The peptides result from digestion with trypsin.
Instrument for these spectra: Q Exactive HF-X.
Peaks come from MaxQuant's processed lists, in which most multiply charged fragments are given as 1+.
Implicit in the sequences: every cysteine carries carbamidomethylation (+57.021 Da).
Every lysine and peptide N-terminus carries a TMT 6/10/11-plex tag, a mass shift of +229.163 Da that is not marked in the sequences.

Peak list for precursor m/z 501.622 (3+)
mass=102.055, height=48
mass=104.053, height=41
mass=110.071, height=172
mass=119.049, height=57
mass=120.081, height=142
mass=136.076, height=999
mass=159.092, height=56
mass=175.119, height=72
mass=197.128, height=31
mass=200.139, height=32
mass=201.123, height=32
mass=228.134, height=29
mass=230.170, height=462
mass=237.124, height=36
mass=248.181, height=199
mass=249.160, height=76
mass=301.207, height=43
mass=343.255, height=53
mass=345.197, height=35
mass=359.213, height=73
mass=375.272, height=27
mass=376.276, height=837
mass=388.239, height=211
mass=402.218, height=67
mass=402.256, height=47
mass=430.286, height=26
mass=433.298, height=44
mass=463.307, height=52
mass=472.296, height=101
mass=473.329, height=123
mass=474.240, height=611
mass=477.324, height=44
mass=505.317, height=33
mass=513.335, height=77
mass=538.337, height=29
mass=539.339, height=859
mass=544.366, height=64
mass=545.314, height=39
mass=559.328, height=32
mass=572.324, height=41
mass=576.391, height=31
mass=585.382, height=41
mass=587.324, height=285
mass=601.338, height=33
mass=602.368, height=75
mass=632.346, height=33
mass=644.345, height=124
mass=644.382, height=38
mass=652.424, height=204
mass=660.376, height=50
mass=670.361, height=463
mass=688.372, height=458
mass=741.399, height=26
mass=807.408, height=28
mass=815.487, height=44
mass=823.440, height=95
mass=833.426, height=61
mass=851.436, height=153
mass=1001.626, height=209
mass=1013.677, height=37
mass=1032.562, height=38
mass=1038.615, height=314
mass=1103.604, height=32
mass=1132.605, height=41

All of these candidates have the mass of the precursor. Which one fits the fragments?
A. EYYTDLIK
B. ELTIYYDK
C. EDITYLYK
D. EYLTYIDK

C, sequence EDITYLYK.

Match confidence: almost certain
Ion assignments: {"imm. Y": 136.076, "y(2)": 539.339, "y(1)": 376.276, "b(2)": 474.240, "b(4)-H2O": 670.361, "tag ion": 230.170, "b(4)": 688.372, "b(3)": 587.324, "y(3)": 652.424, "b(5)": 851.436, "a(5)": 823.440, "b(1)": 359.213, "b(5)-H2O": 833.426, "a(4)": 660.376, "imm. E": 102.055, "y(4)": 815.487, "a(3)": 559.328}